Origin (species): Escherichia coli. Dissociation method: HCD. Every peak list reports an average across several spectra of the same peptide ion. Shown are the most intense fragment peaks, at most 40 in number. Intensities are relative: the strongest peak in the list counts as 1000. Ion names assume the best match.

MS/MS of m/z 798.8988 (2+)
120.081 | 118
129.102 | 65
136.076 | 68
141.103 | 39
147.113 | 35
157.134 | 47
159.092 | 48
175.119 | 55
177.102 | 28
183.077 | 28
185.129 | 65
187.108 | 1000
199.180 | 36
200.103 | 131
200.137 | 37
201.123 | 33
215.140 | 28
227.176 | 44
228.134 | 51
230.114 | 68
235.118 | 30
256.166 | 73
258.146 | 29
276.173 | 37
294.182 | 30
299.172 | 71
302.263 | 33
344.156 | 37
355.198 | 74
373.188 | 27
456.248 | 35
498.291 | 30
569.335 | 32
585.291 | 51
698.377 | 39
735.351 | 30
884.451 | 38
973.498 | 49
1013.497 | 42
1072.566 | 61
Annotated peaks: y2+ +PA at 187.108 | y3+ +A at 258.146 | y4+ +P at 355.198 | b2+ +LA at 185.129 | b3+ +A at 256.166 | b5+ +IE at 498.291 | b6+ +A at 569.335 | b7+ +E at 698.377 | b8+ +W at 884.451 | b9+ +E at 1013.497 | a2+ at 157.134 | int. TQ at 230.114 | immonium W at 159.092
Suggested sequence: LAAIEAEWETQPAPA, very strong
Calculated monoisotopic mass: 1595.7831 Da
Matched intensity: 55%
Bond coverage: 10 of 14
Source protein: Cytochrome bd-I ubiquinol oxidase subunit 1 (cydA, P0ABJ9)
Protein positions: 253-267
Organism: Escherichia coli
Stretches of unproven order: L1-A2, I4-E5, T10-Q11, P14-A15